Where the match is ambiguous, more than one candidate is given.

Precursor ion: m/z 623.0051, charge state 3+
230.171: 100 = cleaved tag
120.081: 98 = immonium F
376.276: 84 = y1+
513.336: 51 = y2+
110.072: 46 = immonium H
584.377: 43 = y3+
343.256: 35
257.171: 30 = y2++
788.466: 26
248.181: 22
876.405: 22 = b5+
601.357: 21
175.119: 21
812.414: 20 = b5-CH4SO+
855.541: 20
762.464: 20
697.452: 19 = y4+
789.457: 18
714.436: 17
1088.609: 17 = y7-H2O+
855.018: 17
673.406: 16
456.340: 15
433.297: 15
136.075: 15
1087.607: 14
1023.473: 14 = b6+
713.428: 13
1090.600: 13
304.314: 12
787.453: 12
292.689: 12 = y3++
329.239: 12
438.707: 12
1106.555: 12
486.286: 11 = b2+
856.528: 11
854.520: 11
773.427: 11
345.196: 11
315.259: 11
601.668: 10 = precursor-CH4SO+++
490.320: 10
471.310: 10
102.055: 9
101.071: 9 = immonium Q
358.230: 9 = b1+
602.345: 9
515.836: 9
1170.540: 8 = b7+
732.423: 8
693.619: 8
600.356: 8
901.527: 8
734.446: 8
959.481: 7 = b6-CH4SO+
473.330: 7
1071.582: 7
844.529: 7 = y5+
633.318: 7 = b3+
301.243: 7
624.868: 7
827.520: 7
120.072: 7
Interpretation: (+229.16)-QQM(+15.99)QDFFLAHK(+229.16) (confident)
Molecular formula: C79[13C]8H133N19[15N]2O22S
Monoisotopic mass: 1865.9864 Da
Precursor error: +3.8 ppm
Precursor neutral mass: 1865.993 Da
Order not shown by the fragments: Q4-D5

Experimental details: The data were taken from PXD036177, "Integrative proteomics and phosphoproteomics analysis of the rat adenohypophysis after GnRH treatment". Species: Rattus norvegicus. The sample: material: adenohypophysis; multiplexed conditions: negative control and GnRH (gonadorelin) treated. Peptides were produced with trypsin as the protease. For these measurements the instrument was Q Exactive HF and fragmentation was done by HCD.